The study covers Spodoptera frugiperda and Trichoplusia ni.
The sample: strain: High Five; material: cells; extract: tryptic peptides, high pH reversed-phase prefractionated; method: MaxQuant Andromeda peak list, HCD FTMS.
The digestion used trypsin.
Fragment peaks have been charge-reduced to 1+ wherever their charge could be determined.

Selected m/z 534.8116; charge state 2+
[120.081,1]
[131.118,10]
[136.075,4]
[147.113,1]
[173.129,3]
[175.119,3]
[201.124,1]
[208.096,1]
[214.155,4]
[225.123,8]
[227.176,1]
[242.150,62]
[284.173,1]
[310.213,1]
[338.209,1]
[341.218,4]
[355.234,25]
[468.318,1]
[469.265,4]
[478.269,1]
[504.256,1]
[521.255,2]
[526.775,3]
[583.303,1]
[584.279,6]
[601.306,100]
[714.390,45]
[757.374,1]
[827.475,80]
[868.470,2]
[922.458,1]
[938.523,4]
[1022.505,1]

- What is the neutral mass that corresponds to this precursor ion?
  1067.609 Da, where the mass equals 2 times (m/z − 1.00728).

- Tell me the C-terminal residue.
  R (arginine).

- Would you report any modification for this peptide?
  No, none.

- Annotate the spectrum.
  175.119 -> y1; 214.155 -> a2; 225.123 -> b2-NH3; 227.176 -> int IL; 242.150 -> b2; 338.209 -> b3-NH3; 355.234 -> b3; 468.318 -> b4; 469.265 -> y8-H2O²⁺; 478.269 -> y8²⁺; 504.256 -> y4; 584.279 -> y5-NH3; 601.306 -> y5; 714.390 -> y6; 827.475 -> y7

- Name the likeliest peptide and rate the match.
  LQILPSQNR, very strong, 99%

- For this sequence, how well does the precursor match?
  The theoretical m/z is 534.8116, which gives an error of -0.1 ppm.